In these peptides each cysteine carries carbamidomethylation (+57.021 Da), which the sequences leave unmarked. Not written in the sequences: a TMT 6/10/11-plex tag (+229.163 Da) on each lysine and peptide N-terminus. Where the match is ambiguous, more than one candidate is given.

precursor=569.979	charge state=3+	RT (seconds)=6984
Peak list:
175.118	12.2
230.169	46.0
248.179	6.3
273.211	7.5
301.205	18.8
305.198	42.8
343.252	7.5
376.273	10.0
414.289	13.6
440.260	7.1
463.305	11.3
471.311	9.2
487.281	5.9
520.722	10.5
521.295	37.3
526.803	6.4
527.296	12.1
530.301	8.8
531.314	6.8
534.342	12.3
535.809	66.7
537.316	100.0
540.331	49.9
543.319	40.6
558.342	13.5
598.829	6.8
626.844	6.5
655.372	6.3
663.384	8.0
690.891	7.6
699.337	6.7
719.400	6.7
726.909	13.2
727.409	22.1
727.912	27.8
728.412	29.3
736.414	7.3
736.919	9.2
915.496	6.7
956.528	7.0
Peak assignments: 376.273 y1 +K, 463.305 y2 +S, 534.342 y3 +A, 663.384 y4 +E, 487.281 y7++ +PGR, 535.809 y8++ +P, 301.205 b1 +A, 414.289 b2 +L, 471.311 b3 +G, 956.528 y7-NH3, 526.803 y8-H2O++, 527.296 y8-NH3++, 598.829 y10-H3PO4++, 655.372 y11-H3PO4++, 540.331 b4-H3PO4, 273.211 a1, 537.316 precursor-H3PO4+++, 230.169 whole tag
Rank 1: ALGS[Phospho]PPGREASK
Estimated confidence: 0.99
PTMs: phosphorylation on S4 | Formula: C65[13C]8H125N18[15N]2O24P | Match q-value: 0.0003 | Protein: Protein kinase domain-containing protein (CHLRE_03g164250v5, A0A2K3DWM0) | Precursor neutral mass: 1706.915 Da | Stretches of unproven order: P6-R8

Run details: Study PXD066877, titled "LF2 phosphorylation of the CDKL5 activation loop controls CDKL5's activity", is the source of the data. Material from Chlamydomonas reinhardtii was analysed. Sample conditions: method: TMT 6-plex, Q Exactive Plus. Cleaved with trypsin. Fragment ions were generated by HCD.